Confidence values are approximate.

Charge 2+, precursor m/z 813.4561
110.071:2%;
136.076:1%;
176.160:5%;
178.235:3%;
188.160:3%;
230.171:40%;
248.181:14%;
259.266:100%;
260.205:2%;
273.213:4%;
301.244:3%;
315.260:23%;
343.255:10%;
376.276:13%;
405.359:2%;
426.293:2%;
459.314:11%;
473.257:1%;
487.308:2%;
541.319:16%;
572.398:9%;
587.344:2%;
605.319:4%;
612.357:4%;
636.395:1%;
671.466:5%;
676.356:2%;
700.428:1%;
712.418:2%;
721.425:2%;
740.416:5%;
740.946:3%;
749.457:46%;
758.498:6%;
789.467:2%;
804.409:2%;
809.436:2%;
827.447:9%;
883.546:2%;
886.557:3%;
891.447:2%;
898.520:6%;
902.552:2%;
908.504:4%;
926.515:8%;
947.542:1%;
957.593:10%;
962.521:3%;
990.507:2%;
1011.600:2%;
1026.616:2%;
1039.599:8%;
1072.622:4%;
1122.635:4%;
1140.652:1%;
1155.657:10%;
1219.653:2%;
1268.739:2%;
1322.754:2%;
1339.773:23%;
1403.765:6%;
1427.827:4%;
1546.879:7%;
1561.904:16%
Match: (+229.16)-IM(+15.99)DAQSVLM(+15.99)K(+229.16) (probable, 90%)
Elemental formula: C64[13C]8H126N14[15N]2O21S2; Explained intensity: 40%; Bonds covered: 7 of 9; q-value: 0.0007; Precursor neutral mass: 1624.898 Da; Order taken from the database: M2-D3, L8-M9
Peak assignments:
mz,ion
230.171,intact tag
315.260,a1
541.319,b3-CH4SO
376.276,y1
459.314,y2-CH4SO
343.255,b1
957.593,y7-CH4SO
827.447,b6-CH4SO
572.398,y3-CH4SO
926.515,b7-CH4SO
1039.599,b8-CH4SO
758.498,y5-CH4SO
740.416,b5-CH4SO
671.466,y4-CH4SO
1072.622,y8-CH4SO
605.319,b3
612.357,b4-CH4SO
886.557,y6-CH4SO
962.521,a7
426.293,b2-CH4SO
891.447,b6
804.409,b5
990.507,b7
676.356,b4
1219.653,y9-CH4SO
636.395,y3

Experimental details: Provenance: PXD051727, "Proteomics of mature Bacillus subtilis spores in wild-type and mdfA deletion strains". Sample source (organism): Bacillus subtilis PY79. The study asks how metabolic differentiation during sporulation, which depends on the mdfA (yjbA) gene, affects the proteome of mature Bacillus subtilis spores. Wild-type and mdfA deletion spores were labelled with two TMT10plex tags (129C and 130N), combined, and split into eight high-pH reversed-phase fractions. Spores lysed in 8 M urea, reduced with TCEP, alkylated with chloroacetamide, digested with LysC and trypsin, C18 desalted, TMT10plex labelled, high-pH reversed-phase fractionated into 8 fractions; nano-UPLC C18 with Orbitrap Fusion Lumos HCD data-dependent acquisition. Protein digestion was performed with trypsin.